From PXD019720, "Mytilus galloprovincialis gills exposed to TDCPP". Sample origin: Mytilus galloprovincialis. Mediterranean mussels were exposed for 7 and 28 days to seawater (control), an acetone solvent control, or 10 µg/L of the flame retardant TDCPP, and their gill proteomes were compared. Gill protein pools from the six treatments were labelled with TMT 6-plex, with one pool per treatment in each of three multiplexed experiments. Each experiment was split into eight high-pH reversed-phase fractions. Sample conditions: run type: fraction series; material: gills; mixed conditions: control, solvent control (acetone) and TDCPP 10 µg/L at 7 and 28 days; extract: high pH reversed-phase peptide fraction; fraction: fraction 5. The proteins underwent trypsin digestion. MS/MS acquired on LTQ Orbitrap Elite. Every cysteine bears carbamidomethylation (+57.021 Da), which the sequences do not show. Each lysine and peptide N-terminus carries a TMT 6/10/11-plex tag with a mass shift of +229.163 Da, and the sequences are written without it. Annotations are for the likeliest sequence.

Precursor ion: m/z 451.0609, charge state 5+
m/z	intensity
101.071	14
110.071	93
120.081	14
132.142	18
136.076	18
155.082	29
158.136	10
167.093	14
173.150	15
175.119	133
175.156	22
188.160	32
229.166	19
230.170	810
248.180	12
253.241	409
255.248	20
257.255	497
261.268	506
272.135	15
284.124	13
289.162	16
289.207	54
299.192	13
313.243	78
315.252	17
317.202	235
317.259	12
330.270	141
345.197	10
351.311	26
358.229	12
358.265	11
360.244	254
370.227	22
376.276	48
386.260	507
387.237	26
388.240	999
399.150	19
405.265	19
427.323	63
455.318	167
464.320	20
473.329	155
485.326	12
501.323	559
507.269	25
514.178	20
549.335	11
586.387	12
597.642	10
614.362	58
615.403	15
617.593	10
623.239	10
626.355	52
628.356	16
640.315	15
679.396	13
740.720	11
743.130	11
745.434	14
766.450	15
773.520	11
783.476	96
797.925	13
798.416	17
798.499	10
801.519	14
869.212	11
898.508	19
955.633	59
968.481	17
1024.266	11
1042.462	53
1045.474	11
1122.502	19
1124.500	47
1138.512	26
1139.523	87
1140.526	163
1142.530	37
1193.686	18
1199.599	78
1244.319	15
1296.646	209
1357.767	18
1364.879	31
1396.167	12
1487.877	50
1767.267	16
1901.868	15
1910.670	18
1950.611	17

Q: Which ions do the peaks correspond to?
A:
y1 +R	175.119
y2 +N	289.162
y4 +HK	783.476
y5 +D	898.508
y6++ +D	507.269
y8 +GE	1199.599
y9 +P	1296.646
b1 +S	317.202
b2 +A	388.240
b3 +I	501.323
b5 +PK	955.633
y2-NH3	272.135
y4-NH3	766.450
y9-NH3++	640.315
b2-H2O	370.227
a1	289.207
a2	360.244
a3	473.329
int. PGE	284.124
int. PGED	399.150
int. PGEDD	514.178
Imm-H	110.071
cleaved tag	230.170

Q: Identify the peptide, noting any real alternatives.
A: {"SAIPKPGEDDHKNR": 0.99}

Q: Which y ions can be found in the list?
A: y1, y2, y4, y5, y6, y8 and y9.

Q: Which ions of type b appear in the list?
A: b1, b2, b3 and b5.